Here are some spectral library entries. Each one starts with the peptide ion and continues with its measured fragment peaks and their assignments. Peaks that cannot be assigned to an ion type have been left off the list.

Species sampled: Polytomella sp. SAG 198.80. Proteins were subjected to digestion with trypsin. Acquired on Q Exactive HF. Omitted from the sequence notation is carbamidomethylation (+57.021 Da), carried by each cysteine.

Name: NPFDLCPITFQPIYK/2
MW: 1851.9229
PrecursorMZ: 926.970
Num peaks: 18
120.081 34 imm F
310.176 85 y2
342.144 76 b3-NH3
360.154 162 internal PFD
371.176 35 internal LCP
374.207 35 internal PIY
377.183 29 internal TFQ
457.170 71 b4-NH3
474.195 157 b4
520.313 527 y4
570.255 88 b5-NH3
631.345 62 y5-NH3
648.368 59 y5
747.325 67 b6
795.439 108 y6
896.481 240 y7
1106.626 999 y9
1266.641 375 y10
ID confidence: 0.99